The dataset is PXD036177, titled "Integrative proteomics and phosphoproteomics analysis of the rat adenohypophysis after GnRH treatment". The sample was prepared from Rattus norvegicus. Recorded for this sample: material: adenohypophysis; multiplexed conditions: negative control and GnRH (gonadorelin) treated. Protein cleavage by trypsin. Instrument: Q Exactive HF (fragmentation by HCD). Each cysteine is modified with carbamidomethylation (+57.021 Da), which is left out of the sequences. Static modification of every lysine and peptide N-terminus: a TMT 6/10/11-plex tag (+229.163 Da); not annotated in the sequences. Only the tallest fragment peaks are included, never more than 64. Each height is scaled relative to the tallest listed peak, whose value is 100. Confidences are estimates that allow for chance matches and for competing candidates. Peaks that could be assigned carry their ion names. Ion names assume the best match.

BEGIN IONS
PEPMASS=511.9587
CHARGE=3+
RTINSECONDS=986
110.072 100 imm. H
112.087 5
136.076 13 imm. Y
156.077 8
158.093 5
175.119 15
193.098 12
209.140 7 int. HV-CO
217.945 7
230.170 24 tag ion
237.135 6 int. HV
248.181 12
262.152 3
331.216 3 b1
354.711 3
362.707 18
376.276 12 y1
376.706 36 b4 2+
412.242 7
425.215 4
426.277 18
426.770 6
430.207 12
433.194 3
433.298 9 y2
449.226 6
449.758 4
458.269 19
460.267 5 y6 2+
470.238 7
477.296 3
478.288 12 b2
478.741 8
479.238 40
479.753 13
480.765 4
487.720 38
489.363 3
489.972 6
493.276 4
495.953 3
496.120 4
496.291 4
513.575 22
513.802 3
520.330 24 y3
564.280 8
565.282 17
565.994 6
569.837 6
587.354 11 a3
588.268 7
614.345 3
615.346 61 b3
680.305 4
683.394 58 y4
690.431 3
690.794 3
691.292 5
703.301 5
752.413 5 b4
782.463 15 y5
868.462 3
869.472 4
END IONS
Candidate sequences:
  TFHHVYSGK | 99%
Mods: only the fixed ones; Elemental formula: C66[13C]8H110N16[15N]2O17; Error: +2.4 ppm; Intensity explained: 50%; Backbone bonds with an ion: 8 of 8; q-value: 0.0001; Stretches of unproven order: none